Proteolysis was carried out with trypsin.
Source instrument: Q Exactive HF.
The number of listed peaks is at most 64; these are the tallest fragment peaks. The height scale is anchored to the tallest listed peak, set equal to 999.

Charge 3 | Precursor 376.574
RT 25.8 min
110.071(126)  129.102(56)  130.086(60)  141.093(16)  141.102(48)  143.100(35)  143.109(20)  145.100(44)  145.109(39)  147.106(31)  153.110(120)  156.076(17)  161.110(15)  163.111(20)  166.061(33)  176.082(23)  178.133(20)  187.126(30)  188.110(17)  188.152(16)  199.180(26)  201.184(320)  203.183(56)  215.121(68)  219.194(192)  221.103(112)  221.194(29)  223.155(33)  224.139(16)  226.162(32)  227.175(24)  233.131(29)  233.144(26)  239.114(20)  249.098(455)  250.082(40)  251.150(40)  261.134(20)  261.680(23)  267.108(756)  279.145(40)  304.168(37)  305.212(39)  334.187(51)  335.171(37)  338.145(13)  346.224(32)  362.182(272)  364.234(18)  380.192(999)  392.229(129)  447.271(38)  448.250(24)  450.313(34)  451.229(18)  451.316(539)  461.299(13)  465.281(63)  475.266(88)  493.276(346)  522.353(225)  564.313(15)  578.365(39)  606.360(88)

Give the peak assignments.
451.32 y1 | 226.16 y1++ | 522.35 y2 | 261.68 y2++ | 267.11 b2 | 380.19 b3 | 493.28 b4 | 606.36 b5 | 249.10 b2-H2O | 362.18 b3-H2O | 475.27 b4-H2O | 239.11 a2 | 465.28 a4 | 578.37 a5 | 199.18 int(IL-CO) | 223.16 int(HI-CO) | 227.18 int(IL) | 251.15 int(HI) | 364.23 int(HIL) | 110.07 Imm-H | 305.21 intact tag

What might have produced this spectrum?
1. EHILLAK(itraq8) [very likely, 95%]